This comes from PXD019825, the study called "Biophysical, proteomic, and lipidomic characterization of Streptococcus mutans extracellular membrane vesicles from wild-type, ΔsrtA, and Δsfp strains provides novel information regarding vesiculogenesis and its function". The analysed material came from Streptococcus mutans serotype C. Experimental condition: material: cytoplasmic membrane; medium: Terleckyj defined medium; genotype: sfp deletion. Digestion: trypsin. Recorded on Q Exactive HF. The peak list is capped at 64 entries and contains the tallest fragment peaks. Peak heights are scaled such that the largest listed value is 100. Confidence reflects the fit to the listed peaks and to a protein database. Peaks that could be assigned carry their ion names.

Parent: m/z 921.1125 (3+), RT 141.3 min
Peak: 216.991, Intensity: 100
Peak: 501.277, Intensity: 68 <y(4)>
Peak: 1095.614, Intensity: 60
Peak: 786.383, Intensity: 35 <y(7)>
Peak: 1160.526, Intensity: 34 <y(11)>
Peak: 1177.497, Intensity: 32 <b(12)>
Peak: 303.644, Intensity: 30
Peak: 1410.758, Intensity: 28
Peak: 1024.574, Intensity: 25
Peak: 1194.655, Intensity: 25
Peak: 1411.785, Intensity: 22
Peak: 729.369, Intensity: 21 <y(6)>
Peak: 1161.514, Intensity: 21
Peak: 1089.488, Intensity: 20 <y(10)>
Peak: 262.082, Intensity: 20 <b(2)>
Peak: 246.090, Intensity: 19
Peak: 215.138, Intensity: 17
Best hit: NM(ox)ITGAAQMDGAILVVASTDGPMPQTR 50% / NMITGAAQM(ox)DGAILVVASTDGPMPQTR 40%
The peaks do not settle the modification site.